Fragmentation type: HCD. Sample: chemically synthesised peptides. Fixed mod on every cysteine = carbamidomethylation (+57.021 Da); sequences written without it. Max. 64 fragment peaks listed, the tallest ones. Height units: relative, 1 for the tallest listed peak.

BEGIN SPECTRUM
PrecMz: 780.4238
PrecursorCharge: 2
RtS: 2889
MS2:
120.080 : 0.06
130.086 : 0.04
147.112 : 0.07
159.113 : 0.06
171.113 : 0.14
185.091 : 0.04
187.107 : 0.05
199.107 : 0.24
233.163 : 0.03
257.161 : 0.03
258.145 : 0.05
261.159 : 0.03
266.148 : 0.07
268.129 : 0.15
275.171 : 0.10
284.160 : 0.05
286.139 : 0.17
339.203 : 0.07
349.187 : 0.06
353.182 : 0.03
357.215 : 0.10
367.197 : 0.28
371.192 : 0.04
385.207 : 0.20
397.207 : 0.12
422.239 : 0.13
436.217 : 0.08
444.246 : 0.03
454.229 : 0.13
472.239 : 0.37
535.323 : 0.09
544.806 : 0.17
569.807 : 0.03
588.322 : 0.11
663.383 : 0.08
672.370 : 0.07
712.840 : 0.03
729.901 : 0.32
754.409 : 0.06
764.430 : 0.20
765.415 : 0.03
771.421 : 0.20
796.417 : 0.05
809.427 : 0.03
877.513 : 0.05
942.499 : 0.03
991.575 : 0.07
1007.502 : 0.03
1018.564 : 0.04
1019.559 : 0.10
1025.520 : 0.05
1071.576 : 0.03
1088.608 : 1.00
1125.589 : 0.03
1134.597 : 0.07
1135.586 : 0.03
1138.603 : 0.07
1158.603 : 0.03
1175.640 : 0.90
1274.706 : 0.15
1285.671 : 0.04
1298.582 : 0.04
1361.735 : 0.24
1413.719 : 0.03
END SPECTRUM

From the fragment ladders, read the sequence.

From precursor m/z 780.4238 and charge 2+, the neutral mass comes to 1558.833 Da.

y fragments, read from the C-terminus, starting with one water and one proton (19.018):
y1 147.112: +128.094 = K
y2 275.171: +128.059 = Q
y3 422.239: +147.068 = F
y4 535.323: +113.084 = L/I
y5 663.383: +128.060 = Q
y6 764.430: +101.047 = T
y7 877.513: +113.083 = L/I
y9 1088.608: +211.095 = a gap that fits N + P (order open)
y10 1175.640: +87.032 = S
y11 1274.706: +99.066 = V
y12 1361.735: +87.029 = S
Intact peptide (MH+) less the final y ion: 198.11 = a gap that fits P + T (order open)

The b series goes from the N-terminus, and its starting value is a proton (1.007):
b2 199.107: +198.100 = a gap that fits P + T (order open)
b3 286.139: +87.032 = S
b4 385.207: +99.068 = V
b5 472.239: +87.032 = S
b(n) 796.417: +324.178 = unidentified residues
b(n) 1025.520: +229.103 = a gap that fits Q + T (order open)
b(n) 1138.603: +113.083 = L/I
b(n) 1285.671: +147.068 = F
How far from the last b ion to MH+ minus water? 256.16 = a gap that fits K + Q (order open)

Sequence with mass gaps: [198.100]SVS[211.095]LTQLFQK. L stands for leucine or isoleucine, which have the same mass.

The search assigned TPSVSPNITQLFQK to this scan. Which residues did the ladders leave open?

- TP: calculated 198.100, observed 198.100
- PN: calculated 211.096, observed 211.095
The whole peptide comes to 1558.836 Da, against 1558.833 measured.

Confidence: 0.99
Fragment matches: 1088.608 y9; 1175.640 y10; 472.239 b5; 729.901 y13^2; 367.197 b4-H2O; 1361.735 y12; 199.107 b2; 771.421 p-H2O^2; 385.207 b4; 764.430 y6; 544.806 y9^2; 286.139 b3; 1274.706 y11; 268.129 b3-H2O; 171.113 a2; 454.229 b5-H2O; 422.239 y3; 588.322 y10^2; 357.215 a4; 275.171 y2; 535.323 y4; 663.383 y5; 1138.603 b11; 266.148 internal-PSV-H2O; 672.370 y12-H2O^2; 147.112 y1; 120.080 Imm-F; 159.113 internal-SV-CO; 258.145 a3; 796.417 b8; 1025.520 b10; 877.513 y7; 284.160 internal-PSV; 187.107 internal-SV; 371.192 internal-PSVS; 1285.671 b12; 130.086 y1-NH3; 185.091 internal-PS; 257.161 y2-H2O; 1071.576 y9-NH3; 261.159 internal-LF; 444.246 a5; 233.163 internal-LF-CO; 1158.603 y10-NH3